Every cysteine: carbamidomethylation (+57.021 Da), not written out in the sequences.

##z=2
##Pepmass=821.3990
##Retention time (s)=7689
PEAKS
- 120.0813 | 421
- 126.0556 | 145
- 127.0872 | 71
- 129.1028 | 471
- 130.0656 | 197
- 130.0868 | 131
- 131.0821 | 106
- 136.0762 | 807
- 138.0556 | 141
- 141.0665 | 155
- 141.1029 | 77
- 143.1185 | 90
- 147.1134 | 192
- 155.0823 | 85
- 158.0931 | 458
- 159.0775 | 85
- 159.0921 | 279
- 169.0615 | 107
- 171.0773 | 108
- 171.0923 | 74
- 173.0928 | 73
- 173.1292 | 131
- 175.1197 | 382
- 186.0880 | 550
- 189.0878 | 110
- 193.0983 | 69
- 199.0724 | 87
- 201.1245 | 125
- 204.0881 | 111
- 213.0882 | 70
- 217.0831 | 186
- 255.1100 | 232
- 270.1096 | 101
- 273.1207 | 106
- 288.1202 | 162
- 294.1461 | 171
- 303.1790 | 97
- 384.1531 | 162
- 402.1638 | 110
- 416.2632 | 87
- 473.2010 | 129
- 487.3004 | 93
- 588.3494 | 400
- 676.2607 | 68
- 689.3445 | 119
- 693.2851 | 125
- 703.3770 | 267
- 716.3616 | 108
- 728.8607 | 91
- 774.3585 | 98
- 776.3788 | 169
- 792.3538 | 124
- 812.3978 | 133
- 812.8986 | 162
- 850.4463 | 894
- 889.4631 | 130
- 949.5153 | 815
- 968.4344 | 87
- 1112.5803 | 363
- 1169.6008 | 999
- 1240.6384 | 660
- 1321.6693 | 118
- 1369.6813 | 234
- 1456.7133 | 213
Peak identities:
1169.6008  y10
850.4463  y7
949.5153  y8
136.0762  immonium Y
1240.6384  y11
186.0880  b2
158.0931  a2
120.0813  immonium F
588.3494  y5
175.1197  y1
1112.5803  y9
703.3770  y6
1369.6813  y12
255.1100  b3-H2O
1456.7133  y13
217.0831  int SE
384.1531  b4-H2O
812.8986  parent-H2O++ iso1
288.1202  int ASE
141.0665  int AS-H2O
812.3978  parent-H2O++
473.2010  b5
693.2851  b7
792.3538  b8
189.0878  int SE-CO
402.1638  b4
169.0615  b2-NH3
131.0821  int AS-CO
273.1207  b3
270.1096  int ASE-H2O
303.1790  y2
487.3004  y4
728.8607  y13++
416.2632  y3
199.0724  int SE-H2O
159.0775  int AS
155.0823  int TA-H2O
173.0928  int TA
676.2607  b7-NH3
Top hit: NASEAGYVFDTALQR (prob. 0.99)
Modifications: none | Mass error: +2.4 ppm | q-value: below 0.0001 | Measured neutral mass: 1640.783 Da

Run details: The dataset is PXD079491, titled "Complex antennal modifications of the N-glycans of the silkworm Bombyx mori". The material is from Bombyx mori. Sample details: extract: HILIC glycopeptide enrichment, trypsin in-solution digest. Enzyme used for proteolysis: trypsin. For these measurements the instrument was Q Exactive HF and fragmentation was done by HCD.